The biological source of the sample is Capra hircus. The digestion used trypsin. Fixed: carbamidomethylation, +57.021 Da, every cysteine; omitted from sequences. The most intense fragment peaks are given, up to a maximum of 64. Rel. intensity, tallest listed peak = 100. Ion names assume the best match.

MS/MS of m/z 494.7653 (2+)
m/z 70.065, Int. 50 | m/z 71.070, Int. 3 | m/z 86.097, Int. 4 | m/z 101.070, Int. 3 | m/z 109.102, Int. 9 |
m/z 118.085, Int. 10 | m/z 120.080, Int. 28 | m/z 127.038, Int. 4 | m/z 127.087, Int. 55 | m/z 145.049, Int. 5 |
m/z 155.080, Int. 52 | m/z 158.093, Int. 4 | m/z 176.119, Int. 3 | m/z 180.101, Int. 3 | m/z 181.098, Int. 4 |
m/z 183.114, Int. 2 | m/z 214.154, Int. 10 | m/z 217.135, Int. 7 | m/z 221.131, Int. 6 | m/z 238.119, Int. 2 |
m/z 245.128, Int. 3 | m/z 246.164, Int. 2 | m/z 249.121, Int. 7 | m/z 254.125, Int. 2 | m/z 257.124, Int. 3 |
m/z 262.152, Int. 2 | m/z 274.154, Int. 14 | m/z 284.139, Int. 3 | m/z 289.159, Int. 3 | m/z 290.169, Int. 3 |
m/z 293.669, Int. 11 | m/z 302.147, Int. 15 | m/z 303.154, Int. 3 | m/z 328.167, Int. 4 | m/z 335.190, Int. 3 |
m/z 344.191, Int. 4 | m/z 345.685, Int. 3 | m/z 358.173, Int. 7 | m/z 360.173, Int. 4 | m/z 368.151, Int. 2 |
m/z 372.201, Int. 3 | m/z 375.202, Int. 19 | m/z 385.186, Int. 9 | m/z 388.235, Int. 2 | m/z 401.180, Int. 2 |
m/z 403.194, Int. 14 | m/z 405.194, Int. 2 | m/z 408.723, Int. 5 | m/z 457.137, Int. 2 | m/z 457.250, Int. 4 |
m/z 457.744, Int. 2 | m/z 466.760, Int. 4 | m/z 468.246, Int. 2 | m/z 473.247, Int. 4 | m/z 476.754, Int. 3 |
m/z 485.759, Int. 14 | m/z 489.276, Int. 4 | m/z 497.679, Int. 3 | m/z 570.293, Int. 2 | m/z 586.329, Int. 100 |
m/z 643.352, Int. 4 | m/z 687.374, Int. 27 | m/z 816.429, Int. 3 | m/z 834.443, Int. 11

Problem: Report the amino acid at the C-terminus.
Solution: It is arginine (R).

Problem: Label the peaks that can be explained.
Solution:
y2	289.16
y3	388.24
y4	489.28
y5	586.33
y5^2	293.67
y6	687.37
y6^2	344.19
y7	834.44
b2	155.08
b3	302.15
b4	403.19
y1-NH3	158.09
y6-H2O^2	335.19
y7-H2O	816.43
y7-H2O^2	408.72
y8-H2O^2	457.25
y8-NH3^2	457.74
b3-H2O	284.14
b4-H2O	385.19
a2	127.09
a3	274.15
a4	375.20
p-H2O^2	485.76
PF internal	245.13
FT internal	249.12
imm(P)	70.07
imm(F)	120.08
imm(P) M+1	71.07

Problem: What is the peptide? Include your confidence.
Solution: GPFTPTVNR
How sure: firm

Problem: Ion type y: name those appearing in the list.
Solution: y2, y3, y4, y5, y6 and y7.

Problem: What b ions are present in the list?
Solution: b2, b3 and b4.

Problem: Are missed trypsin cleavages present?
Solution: The peptide contains none.